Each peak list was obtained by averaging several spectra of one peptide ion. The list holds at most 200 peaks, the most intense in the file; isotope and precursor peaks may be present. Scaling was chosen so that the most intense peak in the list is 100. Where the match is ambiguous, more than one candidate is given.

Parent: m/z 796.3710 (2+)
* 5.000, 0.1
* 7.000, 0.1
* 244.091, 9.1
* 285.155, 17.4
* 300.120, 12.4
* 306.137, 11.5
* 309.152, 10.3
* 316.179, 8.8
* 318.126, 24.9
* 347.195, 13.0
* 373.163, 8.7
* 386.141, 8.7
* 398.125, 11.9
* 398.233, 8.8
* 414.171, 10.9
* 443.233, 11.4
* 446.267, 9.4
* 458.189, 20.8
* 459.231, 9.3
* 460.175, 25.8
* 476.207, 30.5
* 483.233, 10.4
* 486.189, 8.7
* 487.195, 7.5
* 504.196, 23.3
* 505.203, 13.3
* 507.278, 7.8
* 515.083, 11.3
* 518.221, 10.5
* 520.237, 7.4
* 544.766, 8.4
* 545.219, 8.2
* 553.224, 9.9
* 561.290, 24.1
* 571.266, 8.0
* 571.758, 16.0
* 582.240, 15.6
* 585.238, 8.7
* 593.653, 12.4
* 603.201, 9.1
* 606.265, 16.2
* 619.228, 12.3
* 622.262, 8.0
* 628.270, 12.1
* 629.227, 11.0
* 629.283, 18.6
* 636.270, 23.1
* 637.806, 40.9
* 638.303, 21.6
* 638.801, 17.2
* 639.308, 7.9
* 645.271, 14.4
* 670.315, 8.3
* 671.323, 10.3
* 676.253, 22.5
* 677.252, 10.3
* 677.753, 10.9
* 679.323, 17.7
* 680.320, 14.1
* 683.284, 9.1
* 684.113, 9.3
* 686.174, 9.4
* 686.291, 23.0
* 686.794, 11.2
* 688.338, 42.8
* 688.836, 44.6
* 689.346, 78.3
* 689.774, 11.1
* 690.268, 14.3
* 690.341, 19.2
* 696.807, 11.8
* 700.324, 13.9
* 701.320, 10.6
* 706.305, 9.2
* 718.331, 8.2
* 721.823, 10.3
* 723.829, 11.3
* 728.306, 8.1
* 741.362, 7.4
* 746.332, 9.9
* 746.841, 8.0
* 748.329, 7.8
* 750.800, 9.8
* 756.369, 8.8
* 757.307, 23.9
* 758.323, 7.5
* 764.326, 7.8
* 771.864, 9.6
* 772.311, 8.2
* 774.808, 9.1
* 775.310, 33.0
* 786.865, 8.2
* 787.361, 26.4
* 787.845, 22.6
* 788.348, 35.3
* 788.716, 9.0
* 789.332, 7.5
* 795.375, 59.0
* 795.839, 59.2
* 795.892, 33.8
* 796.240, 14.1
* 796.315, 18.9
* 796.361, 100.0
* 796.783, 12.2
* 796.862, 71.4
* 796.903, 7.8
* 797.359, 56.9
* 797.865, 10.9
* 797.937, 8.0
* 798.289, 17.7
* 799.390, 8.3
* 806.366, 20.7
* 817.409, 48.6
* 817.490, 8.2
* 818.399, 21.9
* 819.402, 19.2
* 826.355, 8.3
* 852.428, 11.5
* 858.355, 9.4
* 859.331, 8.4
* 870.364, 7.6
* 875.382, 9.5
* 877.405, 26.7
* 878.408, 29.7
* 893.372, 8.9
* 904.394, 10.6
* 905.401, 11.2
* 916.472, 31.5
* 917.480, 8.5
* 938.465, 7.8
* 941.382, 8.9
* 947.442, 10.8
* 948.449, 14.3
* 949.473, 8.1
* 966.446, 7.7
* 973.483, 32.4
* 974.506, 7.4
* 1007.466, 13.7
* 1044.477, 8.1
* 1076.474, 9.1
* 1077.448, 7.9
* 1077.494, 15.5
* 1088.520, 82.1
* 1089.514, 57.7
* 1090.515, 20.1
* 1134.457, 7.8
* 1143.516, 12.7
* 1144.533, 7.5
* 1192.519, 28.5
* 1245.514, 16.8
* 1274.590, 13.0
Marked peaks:
244.091 → internal QD
285.155 → internal GVQ
300.120 → b3-H2O
318.126 → b3
347.195 → y3
446.267 → y4
460.175 → internal TWN[Deamidated]G
476.207 → a4
486.189 → b4-H2O
504.196 → b4
505.203 → b4 13C
544.766 → y10++
561.290 → y5
619.228 → b5
629.283 → y11-NH3++
637.806 → y11++
638.303 → y11++ 13C
638.801 → y11++ 13C2
639.308 → y11++ 13C3
671.323 → y6-H2O
676.253 → b6
677.252 → b6 13C
679.323 → y12-H2O++
688.338 → y12++
688.836 → y12++ 13C
689.346 → y6
690.341 → y6 13C
757.307 → b7-H2O
758.323 → b7-H2O 13C
775.310 → b7
787.361 → p-H2O++
787.845 → p-NH3++
788.348 → p-NH3++ 13C
796.361 → p++
796.862 → p++ 13C
797.359 → p++ 13C2
797.865 → p++ 13C3
799.390 → y7-H2O
817.409 → y7
818.399 → y7 13C
819.402 → y7 13C2
916.472 → y8
917.480 → y8 13C
973.483 → y9
1088.520 → y10
1089.514 → y10 13C
1090.515 → y10 13C2
1245.514 → b11
1274.590 → y11
Peptide matches:
1. TDTWN[Deamidated]GVQQDVTAR - confident, 99%
Mods: deamidation on N5 | Calculated mass: 1590.7274 Da | Share of listed intensity explained: 52% | Order not fixed by the main ion series: T1-D2, T12-R14

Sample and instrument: The material is from Zea mays. How were the ions fragmented? By CID.